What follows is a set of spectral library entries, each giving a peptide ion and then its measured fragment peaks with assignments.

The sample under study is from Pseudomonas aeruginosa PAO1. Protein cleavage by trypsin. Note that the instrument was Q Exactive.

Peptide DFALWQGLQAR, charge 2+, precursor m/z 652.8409
<peaks>
157.133; 5 "internal-AL-CO"
158.093; 2 "y1-NH3"
159.091; 12 "Imm-W"
170.060; 5
175.087; 4
175.119; 14 "y1"
185.128; 2 "internal-AL"
191.118; 2 "internal-FA-CO"
207.113; 2
217.097; 2
219.112; 7 "internal-FA"
235.107; 73 "a2"
246.155; 8 "y2"
263.102; 100 "b2"
272.174; 5
298.118; 4
299.171; 5 "internal-QGL"
315.144; 4 "internal-WQ"
334.139; 80 "b3"
340.161; 2
357.188; 4 "y3-NH3"
372.166; 2 "internal-WQG"
374.212; 9 "y3"
412.706; 2
447.223; 6 "b4"
475.195; 2
487.299; 6 "y4"
544.318; 49 "y5"
655.353; 11 "y6-NH3"
672.263; 2
672.377; 53 "y6"
823.418; 2
841.429; 5 "y7-NH3"
843.463; 4
844.467; 4
858.456; 89 "y7"
943.530; 2
971.539; 25 "y8"
1042.584; 15 "y9"
1117.082; 2
</peaks>
Confidence: confident

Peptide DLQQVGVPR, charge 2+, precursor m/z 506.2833
<peaks>
156.077; 3
175.119; 18 "y1"
183.113; 9
200.140; 4 "internal-QV-CO"
201.123; 96 "a2"
211.108; 4 "b2-H2O"
212.103; 3
212.140; 4
228.135; 4 "internal-QV"
229.118; 26 "b2"
239.114; 9
240.097; 18
246.145; 5
255.145; 33 "y2-NH3"
257.124; 13 "internal-QQ"
272.171; 58 "y2"
284.161; 3
311.172; 3
319.193; 3
322.140; 3
339.166; 9 "b3-H2O"
357.176; 16 "b3"
371.241; 9 "y3"
374.204; 4
374.711; 6
383.222; 26
396.184; 6
428.262; 100 "y4"
452.190; 3
474.267; 3
485.234; 7 "b4"
527.330; 58 "y5"
637.336; 5
638.362; 14 "y6-NH3"
655.388; 59 "y6"
708.366; 7
765.440; 3
766.421; 19 "y7-NH3"
783.445; 29 "y7"
821.459; 3
</peaks>
Confidence: confident

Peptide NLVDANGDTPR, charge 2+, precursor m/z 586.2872
<peaks>
155.117; 4
175.118; 10 "y1"
183.111; 8
200.139; 46 "a2"
201.104; 8
212.102; 9
226.153; 11
228.133; 20 "b2"
229.099; 23
244.165; 100
313.186; 7
341.179; 27
343.143; 48
357.047; 18
358.207; 32
373.218; 5 "y3"
385.041; 11
385.145; 8
455.257; 31
481.910; 7
568.288; 26
730.340; 15 "y7"
788.449; 27
845.368; 37 "y8"
944.433; 27 "y9"
</peaks>
Confidence: confident

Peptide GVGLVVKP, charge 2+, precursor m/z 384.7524
<peaks>
157.097; 35 "b2"
171.112; 21
171.149; 6
175.119; 6
187.144; 4
197.165; 3
199.144; 5
213.159; 3
214.118; 19 "b3"
225.159; 20
228.170; 56
244.165; 51 "y2"
270.181; 100 "internal-VGL"
281.019; 37
299.207; 16
341.255; 13
343.232; 6 "y3"
369.252; 24 "internal-VGLV"
442.302; 15 "y4"
481.526; 5
507.330; 5 "b6-H2O"
612.406; 22 "y6"
</peaks>
Confidence: confident

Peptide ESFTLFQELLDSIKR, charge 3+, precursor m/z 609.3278
<peaks>
157.133; 11
165.103; 18
165.580; 12
171.076; 23
175.119; 33 "y1"
177.112; 16
187.144; 60 "internal-TL-CO"
189.087; 16 "a2"
199.071; 15 "b2-H2O"
202.080; 18
215.138; 28 "internal-TL"
221.128; 18 "internal-FT-CO"
231.113; 27 "internal-FT-H2O"
233.164; 28
249.124; 17 "internal-FT"
276.134; 74 "internal-FQ"
355.069; 25
429.179; 70
447.186; 52 "b4-H2O"
503.329; 81 "y4"
542.806; 73 "y9-NH3++"
618.356; 76 "y5"
624.851; 73 "y10++"
625.847; 28
731.438; 83 "y6"
731.908; 25 "y12++"
844.523; 98 "y7"
973.559; 100 "y8"
1101.634; 22 "y9"
</peaks>
Confidence: confident